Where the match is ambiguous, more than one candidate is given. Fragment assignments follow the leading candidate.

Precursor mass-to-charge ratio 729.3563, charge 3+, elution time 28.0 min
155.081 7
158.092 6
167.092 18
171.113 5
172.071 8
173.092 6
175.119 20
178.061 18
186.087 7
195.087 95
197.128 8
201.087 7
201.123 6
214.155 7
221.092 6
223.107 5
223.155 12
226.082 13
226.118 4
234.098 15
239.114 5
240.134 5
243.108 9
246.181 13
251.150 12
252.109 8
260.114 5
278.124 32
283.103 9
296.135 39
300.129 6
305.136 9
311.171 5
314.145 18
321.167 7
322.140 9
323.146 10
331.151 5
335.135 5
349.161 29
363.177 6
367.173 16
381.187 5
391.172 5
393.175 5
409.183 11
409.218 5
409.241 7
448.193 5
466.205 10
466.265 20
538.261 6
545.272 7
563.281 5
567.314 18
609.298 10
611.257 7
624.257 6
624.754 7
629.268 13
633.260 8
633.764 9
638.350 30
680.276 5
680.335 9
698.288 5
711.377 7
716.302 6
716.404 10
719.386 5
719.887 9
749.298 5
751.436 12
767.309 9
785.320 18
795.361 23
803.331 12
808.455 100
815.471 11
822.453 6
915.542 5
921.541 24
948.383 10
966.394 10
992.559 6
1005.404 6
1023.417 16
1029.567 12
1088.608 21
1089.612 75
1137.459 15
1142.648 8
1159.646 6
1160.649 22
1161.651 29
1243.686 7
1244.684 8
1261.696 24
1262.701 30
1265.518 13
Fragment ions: 246.181 y2 +VK | 409.241 y3 +Y | 466.265 y4 +G | 567.314 y5 +T | 638.350 y6 +A | 751.436 y7 +L | 808.455 y8 +G | 921.541 y9 +I | 201.087 b2 +EA | 409.183 b4 +AH | 466.205 b5 +G | 629.268 b6 +Y | 716.302 b7 +S | 803.331 b8 +S | 966.394 b9 +Y | 1023.417 b10 +G | 1137.459 b11 +N | 1265.518 b12 +Q | 633.260 b12(2+) | 391.172 b4-H2O | 448.193 b5-H2O | 611.257 b6-H2O | 698.288 b7-H2O | 785.320 b8-H2O | 948.383 b9-H2O | 1005.404 b10-H2O | 624.257 b12-H2O(2+) | 624.754 b12-NH3(2+) | 173.092 a2 | 381.187 a4 | 300.129 internal-GNQ | 322.140 internal-TGY | 335.135 internal-YGN | 393.175 internal-ATGY | 633.764 b12(2+) 13C
Proposed sequence: EAAHGYSSYGNQIGLATGYVK
Confidence in the match: very strong, 99%
Formula: C97H144N26O32
Monoisotopic mass: 2185.0440 Da
Precursor error: +1.4 ppm
Share of listed intensity explained: 34%
Backbone bonds with an ion: 17 of 20
Precursor neutral mass: 2185.047 Da
Probable second peptide in the scan: NAQIDVVSAGQVVR (2+, m/z 728.40): 175.119 y1 | 186.087 b2 | 314.145 b3 | 716.404 y7 | 815.471 y8 | 1029.567 y10 | 1142.648 y11

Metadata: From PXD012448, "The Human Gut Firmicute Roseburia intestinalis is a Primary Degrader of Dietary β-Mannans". The analysed material came from Roseburia intestinalis L1-82. The study asks how the gut Firmicute Roseburia intestinalis degrades dietary β-mannans. Cultures grown on YCFA with glucose or acetylated galactoglucomannan (AcGGM) as sole carbon source were compared by label-free proteomics of gel-fractionated proteins. Experimental condition: strain: L1-82; genome: PRJNA30005; medium: YCFA with 0.5% glucose; time: mid-exponential phase. Digestion enzyme: trypsin. Note that the data were acquired on Q Exactive with HCD fragmentation.